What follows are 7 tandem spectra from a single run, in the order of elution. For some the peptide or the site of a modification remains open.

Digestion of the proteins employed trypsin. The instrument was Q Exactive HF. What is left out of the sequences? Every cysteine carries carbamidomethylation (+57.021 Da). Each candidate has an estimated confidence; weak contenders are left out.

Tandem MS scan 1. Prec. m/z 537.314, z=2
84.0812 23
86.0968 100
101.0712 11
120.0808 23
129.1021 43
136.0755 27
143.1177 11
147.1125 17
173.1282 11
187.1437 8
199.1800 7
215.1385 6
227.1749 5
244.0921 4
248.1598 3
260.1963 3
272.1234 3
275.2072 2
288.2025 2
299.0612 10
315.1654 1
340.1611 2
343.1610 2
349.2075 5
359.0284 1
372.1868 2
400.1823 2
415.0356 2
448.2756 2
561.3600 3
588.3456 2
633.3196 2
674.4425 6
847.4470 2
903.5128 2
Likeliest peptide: AGN(deam)GVIVITTK
Match confidence: 85%
Could also be: none found
Calculated monoisotopic mass: 1072.6128 Da
Matched intensity: 66%
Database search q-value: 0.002
Peak identities:
84.0812,imm K-NH3
86.0968,imm L/I
101.0712,a2
129.1021,y1-H2O
147.1125,y1
187.1437,int(IT-CO)
215.1385,int(IT)
244.0921,b3
248.1598,y2
272.1234,int(N(deam)GV)
349.2075,y3
372.1868,a5
400.1823,b5
561.3600,y5
674.4425,y6

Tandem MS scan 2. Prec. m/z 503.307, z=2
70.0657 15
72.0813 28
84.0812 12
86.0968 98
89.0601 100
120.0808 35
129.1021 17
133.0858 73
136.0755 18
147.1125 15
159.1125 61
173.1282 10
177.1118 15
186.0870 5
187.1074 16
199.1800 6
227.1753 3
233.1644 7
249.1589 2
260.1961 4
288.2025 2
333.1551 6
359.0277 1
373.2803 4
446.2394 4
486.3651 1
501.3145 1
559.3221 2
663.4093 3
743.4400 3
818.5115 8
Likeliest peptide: SVGFELLLK
Match confidence: 55%
Could also be: SVANFILIK with an M+1 precursor (20%)
The evidence is split between these peptides.
Peak identities for the first candidate:
72.0813,imm V
84.0812,imm K-NH3
86.0968,imm L/I
120.0808,imm F
129.1021,y1-H2O
147.1125,y1
159.1125,a2
187.1074,b2
199.1800,int(LL-CO)
227.1753,int(LL)
260.1961,y2
373.2803,y3
486.3651,y4

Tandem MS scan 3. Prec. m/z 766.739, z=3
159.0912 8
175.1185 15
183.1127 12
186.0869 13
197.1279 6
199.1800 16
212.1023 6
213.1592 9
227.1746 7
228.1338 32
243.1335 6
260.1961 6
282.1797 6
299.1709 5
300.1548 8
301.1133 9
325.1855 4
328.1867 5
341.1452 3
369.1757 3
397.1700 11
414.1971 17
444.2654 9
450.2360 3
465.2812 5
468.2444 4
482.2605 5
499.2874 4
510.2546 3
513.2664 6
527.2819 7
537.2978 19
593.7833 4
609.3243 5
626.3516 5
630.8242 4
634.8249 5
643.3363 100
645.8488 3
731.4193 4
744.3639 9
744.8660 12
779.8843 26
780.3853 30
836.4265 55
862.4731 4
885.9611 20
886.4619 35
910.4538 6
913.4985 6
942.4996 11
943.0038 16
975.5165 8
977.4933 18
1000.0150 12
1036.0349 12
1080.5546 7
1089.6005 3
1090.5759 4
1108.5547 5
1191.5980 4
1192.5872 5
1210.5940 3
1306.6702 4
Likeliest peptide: LNADLVIASDPDADRLAIVCR with an M+1 precursor
Match confidence: 99%
Could also be: none found
Calculated monoisotopic mass: 2296.1845 Da
Matched intensity: 71%
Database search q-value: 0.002
Peak identities:
175.1185,y1
186.0869,int(NA)
213.1592,int(LV)
228.1338,b2
299.1709,b3
300.1548,int(ADL)
301.1133,int(NAD)
328.1867,int(DLV)
397.1700,b4-NH3
414.1971,b4
444.2654,y7++
499.2874,a5
510.2546,b5-NH3
527.2819,b5
537.2978,y9++
609.3243,b6-NH3
626.3516,b6
634.8249,y11-NH3++
643.3363,y11++
731.4193,y6
744.3639,y13++
744.8660,y13++ 13C
779.8843,y14++
780.3853,y14++ 13C
836.4265,y15++
885.9611,y16++
886.4619,y16++ 13C
942.4996,y17++
943.0038,y17++ 13C
1000.0150,y18++

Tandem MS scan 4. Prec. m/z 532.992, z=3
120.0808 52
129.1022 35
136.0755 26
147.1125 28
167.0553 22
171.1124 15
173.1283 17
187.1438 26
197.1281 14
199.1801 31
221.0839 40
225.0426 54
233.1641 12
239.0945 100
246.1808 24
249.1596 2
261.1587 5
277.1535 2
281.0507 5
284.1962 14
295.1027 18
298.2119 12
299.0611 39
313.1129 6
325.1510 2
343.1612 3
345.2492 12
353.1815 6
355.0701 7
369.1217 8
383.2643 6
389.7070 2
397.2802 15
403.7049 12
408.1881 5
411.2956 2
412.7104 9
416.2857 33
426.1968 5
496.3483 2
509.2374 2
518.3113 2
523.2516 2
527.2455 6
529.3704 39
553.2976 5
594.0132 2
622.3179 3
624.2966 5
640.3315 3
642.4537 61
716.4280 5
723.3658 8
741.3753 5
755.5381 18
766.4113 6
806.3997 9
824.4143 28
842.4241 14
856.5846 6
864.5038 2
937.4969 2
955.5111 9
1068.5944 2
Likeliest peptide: VPTPTGSTTILLAVVK
Match confidence: 75%
Could also be: none found
Peak identities:
129.1022,y1-H2O
147.1125,y1
173.1283,y3++
197.1281,b2
246.1808,y2
284.1962,int(LAV)
298.2119,int(LLA)
343.1612,int(PTGS)
345.2492,y3
383.2643,int(LAVV)
397.2802,int(LLAV)
411.2956,int(ILLA)
416.2857,y4
529.3704,y5
553.2976,b6
622.3179,b7-H2O
640.3315,b7
642.4537,y6
723.3658,b8-H2O
741.3753,b8
755.5381,y7
824.4143,b9-H2O
842.4241,b9
856.5846,y8
937.4969,b10-H2O
955.5111,b10
1068.5944,b11

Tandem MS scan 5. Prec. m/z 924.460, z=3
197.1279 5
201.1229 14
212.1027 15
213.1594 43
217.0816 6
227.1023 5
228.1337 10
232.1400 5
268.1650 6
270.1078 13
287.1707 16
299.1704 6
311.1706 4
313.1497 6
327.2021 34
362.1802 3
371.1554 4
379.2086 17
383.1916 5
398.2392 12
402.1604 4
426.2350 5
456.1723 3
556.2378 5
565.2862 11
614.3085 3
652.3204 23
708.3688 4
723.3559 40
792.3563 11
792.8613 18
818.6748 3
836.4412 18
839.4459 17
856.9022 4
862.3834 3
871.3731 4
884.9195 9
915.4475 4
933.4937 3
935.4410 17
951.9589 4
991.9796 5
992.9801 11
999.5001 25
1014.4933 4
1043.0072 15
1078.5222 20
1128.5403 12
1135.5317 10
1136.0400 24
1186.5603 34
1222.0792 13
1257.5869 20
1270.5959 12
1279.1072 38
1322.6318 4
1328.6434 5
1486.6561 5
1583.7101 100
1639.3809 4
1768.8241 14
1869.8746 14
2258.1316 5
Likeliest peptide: LVNATDATLTGKPNDEEYLASWFGR with an M+3 precursor
Match confidence: 99%
Could also be: none found
Calculated monoisotopic mass: 2767.3453 Da
Matched intensity: 65%
Peak identities:
212.1027,int(PN)
213.1594,b2
217.0816,int(TD)
232.1400,y2
287.1707,int(TGK)
327.2021,b3
362.1802,y6++
379.2086,y3
398.2392,b4
402.1604,int(NATD)
456.1723,int(PNDE)
565.2862,y4
614.3085,b6
652.3204,y5
723.3559,y6
792.3563,y13++
792.8613,y13++ 13C
836.4412,y7
884.9195,y15++
935.4410,y16++
991.9796,y17++
999.5001,y8
1014.4933,b19-H2O++
1128.5403,y9
1135.5317,y20++
1136.0400,y20++ 13C
1257.5869,y10
1486.6561,y12
1583.7101,y13
1768.8241,y15
1869.8746,y16

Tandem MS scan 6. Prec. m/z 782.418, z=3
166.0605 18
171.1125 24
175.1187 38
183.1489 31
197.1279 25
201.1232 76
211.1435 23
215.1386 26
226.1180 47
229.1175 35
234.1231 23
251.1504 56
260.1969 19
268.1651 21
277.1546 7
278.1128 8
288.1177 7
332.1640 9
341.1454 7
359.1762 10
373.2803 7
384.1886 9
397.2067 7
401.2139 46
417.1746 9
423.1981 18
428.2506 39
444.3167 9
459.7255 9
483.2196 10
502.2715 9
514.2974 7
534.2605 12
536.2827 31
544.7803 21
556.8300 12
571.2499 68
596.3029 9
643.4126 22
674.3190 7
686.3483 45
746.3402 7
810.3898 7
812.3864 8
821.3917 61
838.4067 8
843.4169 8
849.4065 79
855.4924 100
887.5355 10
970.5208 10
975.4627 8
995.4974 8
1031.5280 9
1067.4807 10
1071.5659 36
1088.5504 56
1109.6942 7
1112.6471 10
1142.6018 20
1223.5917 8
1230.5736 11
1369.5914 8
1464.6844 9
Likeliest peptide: LHPGGPFDPLGLATDPDQAALLK with an M+2 precursor
Match confidence: 99%
Could also be: none found
Calculated monoisotopic mass: 2342.2270 Da
Matched intensity: 45%
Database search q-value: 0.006
Peak identities:
251.1504,b2
260.1969,y2
268.1651,int(PLG)
288.1177,int(ATD)
341.1454,int(PDQ)
373.2803,y3
417.1746,int(GPFD)
428.2506,y8++
444.3167,y4
459.7255,b9++
483.2196,int(PDQAA)
536.2827,y10++
544.7803,b11++
571.2499,int(PGGPFD)
596.3029,int(PDQAAL)
643.4126,y6
821.3917,b8
855.4924,y8
970.5208,y9
1031.5280,b10
1071.5659,y10
1088.5504,b11
1142.6018,y11

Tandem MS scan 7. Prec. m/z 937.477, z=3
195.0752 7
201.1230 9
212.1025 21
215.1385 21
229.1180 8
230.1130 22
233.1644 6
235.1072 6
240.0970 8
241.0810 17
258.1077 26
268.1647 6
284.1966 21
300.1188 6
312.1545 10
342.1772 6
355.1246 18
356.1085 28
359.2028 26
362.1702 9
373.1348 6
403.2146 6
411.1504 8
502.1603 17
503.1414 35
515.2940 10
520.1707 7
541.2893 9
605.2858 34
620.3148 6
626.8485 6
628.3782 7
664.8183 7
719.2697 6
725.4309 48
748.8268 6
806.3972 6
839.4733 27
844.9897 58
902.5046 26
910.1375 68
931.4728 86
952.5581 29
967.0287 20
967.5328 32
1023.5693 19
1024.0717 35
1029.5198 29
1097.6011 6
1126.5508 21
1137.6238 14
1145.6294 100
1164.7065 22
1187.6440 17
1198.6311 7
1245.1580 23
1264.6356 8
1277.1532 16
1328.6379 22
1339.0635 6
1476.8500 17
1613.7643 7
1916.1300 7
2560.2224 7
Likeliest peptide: QEDM(ox)PFLEDGRPVDLVLNPLGVPSR with an M+1 precursor
Match confidence: 99%
Could also be: none found
Calculated monoisotopic mass: 2808.4116 Da
Matched intensity: 64%
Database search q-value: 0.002
Peak identities:
201.1230,int(DL-CO)
212.1025,int(NP)
229.1180,int(DL)
230.1130,a2
240.0970,b2-H2O
241.0810,b2-NH3
258.1077,b2
268.1647,int(PLG)
312.1545,int(PVD)
342.1772,y3-NH3
355.1246,b3-H2O
356.1085,b3-NH3
359.2028,y3
373.1348,b3
502.1603,b4-H2O
503.1414,b4-NH3
515.2940,y5
520.1707,b4
628.3782,y6
725.4309,y7
839.4733,y8
844.9897,y16++
902.5046,y17++
931.4728,precursor-NH3+++
952.5581,y9
967.0287,y18++
967.5328,y18++ 13C
1023.5693,y19++
1024.0717,y19++ 13C
1145.6294,y21++
1164.7065,y11